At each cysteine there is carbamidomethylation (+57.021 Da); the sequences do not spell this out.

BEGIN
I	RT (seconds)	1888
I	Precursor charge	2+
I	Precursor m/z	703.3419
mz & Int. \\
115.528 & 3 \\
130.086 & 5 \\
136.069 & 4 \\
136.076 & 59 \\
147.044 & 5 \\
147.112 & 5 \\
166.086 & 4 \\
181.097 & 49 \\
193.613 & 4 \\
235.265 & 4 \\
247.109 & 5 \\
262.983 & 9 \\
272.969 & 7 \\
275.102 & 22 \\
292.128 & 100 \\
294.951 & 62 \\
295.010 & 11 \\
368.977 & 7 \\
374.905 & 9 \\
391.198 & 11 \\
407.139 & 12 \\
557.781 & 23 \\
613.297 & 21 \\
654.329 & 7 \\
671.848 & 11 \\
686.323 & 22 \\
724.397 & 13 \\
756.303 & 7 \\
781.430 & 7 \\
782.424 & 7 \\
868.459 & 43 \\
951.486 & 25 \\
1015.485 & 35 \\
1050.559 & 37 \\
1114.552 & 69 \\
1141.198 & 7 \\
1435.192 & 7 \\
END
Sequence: YQVM(+15.99)SGPHETLK
Confidence in the match: 99%
Other contenders: none in contention
Modifications: oxidation on M4 | Molecular formula: C61H96N16O20S | Theoretical neutral mass: 1404.6708 Da | Share of listed intensity explained: 64% | Bonds covered: 5 of 11 | Measured neutral mass: 1404.669 Da | Residues whose order the peaks leave open: Y1-Q2, S5-G6, P7-L11
Peak annotations:
y1-NH3 130.086
immonium Y 136.076
y1 147.112
internal VM(+15.99) 247.109
b2-NH3 275.102
b2 292.128
b3 391.198
y10++ 557.781
y11-NH3++ 613.297
y6 724.397
y8 868.459
y9-CH4SO 951.486
y9 1015.485
y10-CH4SO 1050.559
y10 1114.552

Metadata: The specimen is from Homo sapiens. The proteins were cleaved with trypsin. Note that fragmentation was by HCD.